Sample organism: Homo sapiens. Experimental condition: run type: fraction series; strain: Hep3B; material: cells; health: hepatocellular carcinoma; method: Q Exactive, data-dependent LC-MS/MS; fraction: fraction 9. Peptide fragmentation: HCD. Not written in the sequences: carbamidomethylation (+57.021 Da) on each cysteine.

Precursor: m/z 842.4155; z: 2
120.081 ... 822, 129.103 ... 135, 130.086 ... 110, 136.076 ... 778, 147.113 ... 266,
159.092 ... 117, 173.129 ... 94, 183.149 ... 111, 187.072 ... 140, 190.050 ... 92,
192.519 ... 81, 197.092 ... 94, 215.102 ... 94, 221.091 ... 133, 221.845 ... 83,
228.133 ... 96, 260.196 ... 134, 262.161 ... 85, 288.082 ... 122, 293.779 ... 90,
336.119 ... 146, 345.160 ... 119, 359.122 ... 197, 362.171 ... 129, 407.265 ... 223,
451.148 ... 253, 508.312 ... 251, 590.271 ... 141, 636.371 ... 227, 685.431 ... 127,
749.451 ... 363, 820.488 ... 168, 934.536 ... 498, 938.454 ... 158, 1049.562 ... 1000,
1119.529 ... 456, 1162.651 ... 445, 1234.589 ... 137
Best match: YGDDALDNALQTFIK, very strong, 99%
Chemical formula: C75H114N18O26; Theoretical neutral mass: 1682.8152 Da; Explained intensity: 74%; Precursor neutral mass: 1682.816 Da; Order not shown by the fragments: Y1-G2
Assignments:
ion	m/z
F immonium	120.081
y1-H2O	129.103
y1-NH3	130.086
Y immonium	136.076
y1	147.113
internal DA	187.072
b2	221.091
y2	260.196
internal GDD	288.082
b3	336.119
internal GDDA	359.122
y3	407.265
b4	451.148
y4	508.312
y5	636.371
y6	749.451
y7	820.488
y8	934.536
y9	1049.562
y10	1162.651